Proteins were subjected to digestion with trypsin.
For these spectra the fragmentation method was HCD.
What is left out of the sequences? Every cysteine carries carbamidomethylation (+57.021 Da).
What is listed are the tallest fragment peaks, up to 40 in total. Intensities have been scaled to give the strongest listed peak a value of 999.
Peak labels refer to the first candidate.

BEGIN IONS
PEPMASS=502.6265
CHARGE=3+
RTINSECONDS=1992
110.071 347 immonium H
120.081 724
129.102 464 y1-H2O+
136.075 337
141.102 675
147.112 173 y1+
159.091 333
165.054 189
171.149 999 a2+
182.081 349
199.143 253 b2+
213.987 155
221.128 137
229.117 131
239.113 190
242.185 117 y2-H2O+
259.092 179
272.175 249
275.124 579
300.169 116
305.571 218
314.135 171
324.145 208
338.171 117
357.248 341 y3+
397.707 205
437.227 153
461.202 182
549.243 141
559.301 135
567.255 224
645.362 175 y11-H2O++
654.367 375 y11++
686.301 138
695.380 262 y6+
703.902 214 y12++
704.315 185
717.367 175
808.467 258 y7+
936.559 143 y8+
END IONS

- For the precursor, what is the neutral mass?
  The expression (m/z − 1.00728) × 3 evaluates to 1504.858 Da.

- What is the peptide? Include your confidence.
  - VVEELKLSHNPLK [firm]

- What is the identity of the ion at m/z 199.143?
  You are looking at b2+ at m/z 199.143, which corresponds to the first 2 residues (VV), charge 1+.

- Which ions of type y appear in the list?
  y1, y3, y6, y7, y8, y11 and y12.

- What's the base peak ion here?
  The ion a2+ accounts for m/z 171.149: the first 2 residues (VV), charge 1+, minus CO.

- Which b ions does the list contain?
  b2.